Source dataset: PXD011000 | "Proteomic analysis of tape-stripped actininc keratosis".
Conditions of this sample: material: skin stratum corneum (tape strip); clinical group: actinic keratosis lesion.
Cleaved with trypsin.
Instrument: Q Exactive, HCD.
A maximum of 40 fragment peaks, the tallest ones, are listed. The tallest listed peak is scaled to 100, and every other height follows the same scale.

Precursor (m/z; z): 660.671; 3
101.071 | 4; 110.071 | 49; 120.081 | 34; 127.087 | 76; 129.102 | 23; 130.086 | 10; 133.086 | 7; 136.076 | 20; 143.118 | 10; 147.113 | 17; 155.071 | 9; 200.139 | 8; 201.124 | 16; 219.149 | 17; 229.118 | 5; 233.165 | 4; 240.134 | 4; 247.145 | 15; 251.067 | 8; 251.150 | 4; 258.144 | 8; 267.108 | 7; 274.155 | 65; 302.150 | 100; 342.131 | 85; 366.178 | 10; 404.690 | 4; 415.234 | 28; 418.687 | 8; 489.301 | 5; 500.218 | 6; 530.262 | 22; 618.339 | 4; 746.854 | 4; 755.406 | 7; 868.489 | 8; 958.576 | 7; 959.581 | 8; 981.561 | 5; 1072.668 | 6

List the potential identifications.
DLHEGFHYIIHELTQK, 0.99

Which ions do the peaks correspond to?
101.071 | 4 [imm Q]; 110.071 | 49 [imm H]; 120.081 | 34 [imm F]; 127.087 | 76 [unassigned]; 129.102 | 23 [y1-H2O]; 130.086 | 10 [y1-NH3]; 133.086 | 7 [unassigned]; 136.076 | 20 [imm Y]; 143.118 | 10 [unassigned]; 147.113 | 17 [y1]; 155.071 | 9 [unassigned]; 200.139 | 8 [unassigned]; 201.124 | 16 [a2]; 219.149 | 17 [unassigned]; 229.118 | 5 [b2]; 233.165 | 4 [unassigned]; 240.134 | 4 [unassigned]; 247.145 | 15 [unassigned]; 251.067 | 8 [unassigned]; 251.150 | 4 [unassigned]; 258.144 | 8 [y2-NH3]; 267.108 | 7 [unassigned]; 274.155 | 65 [unassigned]; 302.150 | 100 [unassigned]; 342.131 | 85 [unassigned]; 366.178 | 10 [b3]; 404.690 | 4 [unassigned]; 415.234 | 28 [unassigned]; 418.687 | 8 [b7++]; 489.301 | 5 [y4]; 500.218 | 6 [b8++]; 530.262 | 22 [unassigned]; 618.339 | 4 [y5]; 746.854 | 4 [unassigned]; 755.406 | 7 [y6]; 868.489 | 8 [y7]; 958.576 | 7 [unassigned]; 959.581 | 8 [unassigned]; 981.561 | 5 [y8]; 1072.668 | 6 [unassigned]